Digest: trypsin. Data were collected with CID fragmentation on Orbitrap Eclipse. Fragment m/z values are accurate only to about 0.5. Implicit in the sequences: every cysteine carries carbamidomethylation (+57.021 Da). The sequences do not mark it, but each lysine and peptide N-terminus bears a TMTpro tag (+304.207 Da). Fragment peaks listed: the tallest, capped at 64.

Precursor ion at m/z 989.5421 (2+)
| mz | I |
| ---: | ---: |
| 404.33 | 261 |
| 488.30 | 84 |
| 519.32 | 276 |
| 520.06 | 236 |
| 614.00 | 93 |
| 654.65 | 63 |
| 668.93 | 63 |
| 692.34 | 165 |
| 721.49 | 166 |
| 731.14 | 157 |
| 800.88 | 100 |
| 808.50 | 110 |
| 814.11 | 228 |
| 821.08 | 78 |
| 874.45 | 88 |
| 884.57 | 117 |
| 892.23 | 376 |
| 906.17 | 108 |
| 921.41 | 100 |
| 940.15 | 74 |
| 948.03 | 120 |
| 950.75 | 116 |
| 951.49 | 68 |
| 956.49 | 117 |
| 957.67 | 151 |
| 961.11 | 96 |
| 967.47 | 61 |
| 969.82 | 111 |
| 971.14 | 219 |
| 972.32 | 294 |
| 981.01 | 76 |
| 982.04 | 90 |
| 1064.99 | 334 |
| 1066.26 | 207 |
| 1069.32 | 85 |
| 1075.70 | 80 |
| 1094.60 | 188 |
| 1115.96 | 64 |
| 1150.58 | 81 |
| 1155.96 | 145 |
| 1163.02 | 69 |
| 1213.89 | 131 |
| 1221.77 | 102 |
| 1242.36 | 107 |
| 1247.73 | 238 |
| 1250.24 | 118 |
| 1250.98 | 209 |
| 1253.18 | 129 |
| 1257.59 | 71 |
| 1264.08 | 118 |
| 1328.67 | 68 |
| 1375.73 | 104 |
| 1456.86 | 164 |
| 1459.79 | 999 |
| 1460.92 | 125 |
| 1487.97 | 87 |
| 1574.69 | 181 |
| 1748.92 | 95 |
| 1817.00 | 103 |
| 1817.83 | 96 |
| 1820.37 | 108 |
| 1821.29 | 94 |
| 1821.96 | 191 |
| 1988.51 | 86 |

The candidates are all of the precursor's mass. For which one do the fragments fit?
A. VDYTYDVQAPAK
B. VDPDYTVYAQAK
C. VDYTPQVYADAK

Selected: B, VDPDYTVYAQAK.

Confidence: 0.99
Explained peaks:
- b1, 404.33
- b2, 519.32
- y4, 721.49
- y5, 884.57
- a6, 967.47
- b7, 1094.60
- y8, 1247.73
- b8, 1257.59
- b9, 1328.67
- b10, 1456.86
- y10, 1459.79
- y10 M+1, 1460.92
- y11, 1574.69